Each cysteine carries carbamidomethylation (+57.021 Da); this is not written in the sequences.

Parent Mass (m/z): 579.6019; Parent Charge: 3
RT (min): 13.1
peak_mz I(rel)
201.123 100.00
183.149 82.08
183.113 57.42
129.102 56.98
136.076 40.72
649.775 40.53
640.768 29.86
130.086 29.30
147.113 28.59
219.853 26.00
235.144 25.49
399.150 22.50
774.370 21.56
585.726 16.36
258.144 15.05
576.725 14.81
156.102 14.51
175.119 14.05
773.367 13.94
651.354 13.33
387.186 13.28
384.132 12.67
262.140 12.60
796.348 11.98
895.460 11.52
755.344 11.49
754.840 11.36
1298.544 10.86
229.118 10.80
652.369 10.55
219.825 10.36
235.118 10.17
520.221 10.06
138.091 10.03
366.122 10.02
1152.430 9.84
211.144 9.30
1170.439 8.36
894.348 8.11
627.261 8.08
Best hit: EVPIPEEEKKDEEK with a calcium ion in place of two protons (+37.947 Da) (unlocalised) 40%
Observed mass: 1735.784 Da
Fragment ions: 147.113 -> y(1)+; 520.221 -> y(4)+; 1298.544 -> y(10)+; 649.775 -> y(10)++; 754.840 -> y(12)++; 229.118 -> b(2)+; 129.102 -> y(1)-H2O+; 130.086 -> y(1)-NH3+; 258.144 -> y(2)-H2O+; 387.186 -> y(3)-H2O+; 640.768 -> y(10)-H2O++; 201.123 -> a(2)+; 755.344 -> y(12)++ iso1

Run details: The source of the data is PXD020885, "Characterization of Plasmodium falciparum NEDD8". Sample from Saccharomyces cerevisiae. Sample details: strain: BY4741; material: anti-HA immunoprecipitate of cell lysate; genotype: rub1 deletion expressing HA-tagged P. falciparum NEDD8; treatment: anti-HA immunoprecipitation; medium: YPD; extract: in-gel tryptic digest. The proteins had been digested by trypsin. Spectra were recorded on Q Exactive HF using HCD fragmentation.